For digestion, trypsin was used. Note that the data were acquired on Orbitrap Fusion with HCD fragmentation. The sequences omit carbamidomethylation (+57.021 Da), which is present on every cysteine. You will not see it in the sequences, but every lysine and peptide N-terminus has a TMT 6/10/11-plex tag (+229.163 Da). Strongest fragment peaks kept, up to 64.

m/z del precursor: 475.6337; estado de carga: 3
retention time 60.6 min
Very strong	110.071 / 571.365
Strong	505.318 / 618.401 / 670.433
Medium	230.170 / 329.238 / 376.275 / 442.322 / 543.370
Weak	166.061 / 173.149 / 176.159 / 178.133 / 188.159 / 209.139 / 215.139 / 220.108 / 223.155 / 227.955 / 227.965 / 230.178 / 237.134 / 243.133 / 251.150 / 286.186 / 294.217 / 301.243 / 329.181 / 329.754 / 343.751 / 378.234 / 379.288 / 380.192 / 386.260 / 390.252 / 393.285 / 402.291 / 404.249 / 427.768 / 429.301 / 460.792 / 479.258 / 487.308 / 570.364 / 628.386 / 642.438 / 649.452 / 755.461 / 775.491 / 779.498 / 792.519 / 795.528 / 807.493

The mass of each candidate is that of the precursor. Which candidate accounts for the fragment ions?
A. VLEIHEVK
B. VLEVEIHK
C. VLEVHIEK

C (VLEVHIEK). Matched b and y ions per candidate: 5 for A, 8 for B and 13 for C.

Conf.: 99%
Peak annotations: immonium H at 110.071 | internal VH-CO at 209.139 | internal LE-CO at 215.139 | internal HI-CO at 223.155 | intact tag at 230.170 | internal VH at 237.134 | internal LE at 243.133 | internal HI at 251.150 | a_1 at 301.243 | b_1 at 329.238 | y_1 at 376.275 | y_4²⁺ at 378.234 | internal HIE at 380.192 | b_5²⁺ at 404.249 | y_5²⁺ at 427.768 | b_2 at 442.322 | b_6²⁺ at 460.792 | internal LEVH at 479.258 | y_2-H2O at 487.308 | y_2 at 505.318 | a_3 at 543.370 | b_3 at 571.365 | y_3 at 618.401 | a_4 at 642.438 | b_4 at 670.433 | y_4 at 755.461 | a_5 at 779.498 | b_5 at 807.493